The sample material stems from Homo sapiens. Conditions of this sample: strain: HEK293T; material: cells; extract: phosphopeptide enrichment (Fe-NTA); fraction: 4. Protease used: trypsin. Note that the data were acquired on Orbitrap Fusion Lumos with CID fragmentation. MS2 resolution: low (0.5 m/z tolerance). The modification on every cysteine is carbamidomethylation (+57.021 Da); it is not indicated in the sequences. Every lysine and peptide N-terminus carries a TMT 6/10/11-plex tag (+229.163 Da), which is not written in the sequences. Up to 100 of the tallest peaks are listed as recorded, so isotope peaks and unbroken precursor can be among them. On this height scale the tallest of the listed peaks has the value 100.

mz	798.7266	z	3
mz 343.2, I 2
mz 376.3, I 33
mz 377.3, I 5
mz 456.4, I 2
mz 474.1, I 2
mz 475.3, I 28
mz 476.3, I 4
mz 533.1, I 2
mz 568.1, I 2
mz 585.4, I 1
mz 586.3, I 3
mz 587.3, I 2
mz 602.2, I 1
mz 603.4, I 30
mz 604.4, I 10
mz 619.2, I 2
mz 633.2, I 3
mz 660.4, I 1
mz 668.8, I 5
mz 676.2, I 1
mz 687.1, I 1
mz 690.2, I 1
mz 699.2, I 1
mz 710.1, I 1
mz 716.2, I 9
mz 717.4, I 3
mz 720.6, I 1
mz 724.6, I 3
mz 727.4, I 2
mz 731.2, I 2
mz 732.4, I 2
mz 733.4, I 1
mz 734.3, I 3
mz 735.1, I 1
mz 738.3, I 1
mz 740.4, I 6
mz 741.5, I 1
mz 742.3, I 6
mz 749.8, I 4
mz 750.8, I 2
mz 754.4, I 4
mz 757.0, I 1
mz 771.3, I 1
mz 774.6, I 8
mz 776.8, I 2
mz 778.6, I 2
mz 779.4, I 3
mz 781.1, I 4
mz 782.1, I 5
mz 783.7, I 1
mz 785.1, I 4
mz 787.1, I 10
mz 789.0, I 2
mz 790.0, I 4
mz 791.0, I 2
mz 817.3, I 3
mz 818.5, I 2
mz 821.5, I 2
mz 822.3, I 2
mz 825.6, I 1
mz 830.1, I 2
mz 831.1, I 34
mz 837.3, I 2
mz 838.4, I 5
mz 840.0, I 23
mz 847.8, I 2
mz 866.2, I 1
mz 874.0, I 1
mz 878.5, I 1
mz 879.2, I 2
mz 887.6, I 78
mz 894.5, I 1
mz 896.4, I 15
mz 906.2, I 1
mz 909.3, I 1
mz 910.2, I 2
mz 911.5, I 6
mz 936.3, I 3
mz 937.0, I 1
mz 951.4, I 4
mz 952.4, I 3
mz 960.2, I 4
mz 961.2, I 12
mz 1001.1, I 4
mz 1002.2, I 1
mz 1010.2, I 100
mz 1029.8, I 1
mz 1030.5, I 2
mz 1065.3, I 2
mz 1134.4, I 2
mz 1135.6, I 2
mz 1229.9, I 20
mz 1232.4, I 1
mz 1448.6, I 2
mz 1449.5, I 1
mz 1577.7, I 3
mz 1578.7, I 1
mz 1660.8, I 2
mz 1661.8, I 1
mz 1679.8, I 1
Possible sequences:
1. IIYDSDS[+79.9663]ESEETLQVK (moderate, 80%)
2. IIYDSDSES[+79.9663]EETLQVK (very weak, 20%)
These differ only in where the modification sits.
Neutral mass: 2393.158 Da
Peak identities (first sequence): 1010.2 [b15^2], 887.6 [b13-H2O^2], 831.1 [y12^2], 376.3 [y1], 603.4 [y3], 475.3 [y2], 840.0 [b12^2], 896.4 [b13^2], 961.2 [b15-H3PO4^2 or y14-H2O^2], 787.1 [y11^2], 604.4 [y3 13C], 740.4 [b11-H3PO4^2], 911.5 [b14-H3PO4^2], 377.3 [y1 13C], 782.1 [y12-H3PO4^2], 1001.1 [b15-H2O^2], 476.3 [y2 13C], 951.4 [b14-H2O^2], 586.3 [y3-NH3], 1577.7 [b11], 817.3 [y5], 734.3 [b4], 936.3 [b6], 1134.4 [b8-H3PO4], 456.4 [b2], 343.2 [b1], 818.5 [y5 13C], 1135.6 [b8-H3PO4 13C], 587.3 [y3-NH3 13C], 1578.7 [b11 13C]